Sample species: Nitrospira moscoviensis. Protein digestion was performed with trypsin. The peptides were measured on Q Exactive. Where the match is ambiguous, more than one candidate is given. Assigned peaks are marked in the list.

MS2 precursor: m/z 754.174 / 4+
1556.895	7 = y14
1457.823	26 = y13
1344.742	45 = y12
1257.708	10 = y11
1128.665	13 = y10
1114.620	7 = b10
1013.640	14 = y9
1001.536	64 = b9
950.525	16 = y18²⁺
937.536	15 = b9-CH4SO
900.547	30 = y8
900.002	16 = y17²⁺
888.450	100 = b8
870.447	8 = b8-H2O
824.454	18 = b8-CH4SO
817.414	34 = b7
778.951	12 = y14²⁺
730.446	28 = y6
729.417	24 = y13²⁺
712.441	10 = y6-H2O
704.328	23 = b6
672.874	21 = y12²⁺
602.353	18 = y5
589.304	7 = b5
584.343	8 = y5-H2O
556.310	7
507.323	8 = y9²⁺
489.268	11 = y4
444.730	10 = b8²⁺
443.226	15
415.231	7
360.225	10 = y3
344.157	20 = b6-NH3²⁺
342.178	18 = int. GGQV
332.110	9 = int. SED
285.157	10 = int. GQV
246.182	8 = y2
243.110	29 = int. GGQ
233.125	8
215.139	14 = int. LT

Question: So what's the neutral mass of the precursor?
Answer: 3012.667 Da, found by subtracting 1.00728 from the m/z and multiplying the difference by 4.

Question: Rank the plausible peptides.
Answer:
#1 KAM[Oxidation]LEDIAILTGGQVISEDLGIKLENVK - 90%

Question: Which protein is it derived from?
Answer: Chaperonin GroEL (groEL, A0A0K2G9S5), residues 285 to 312.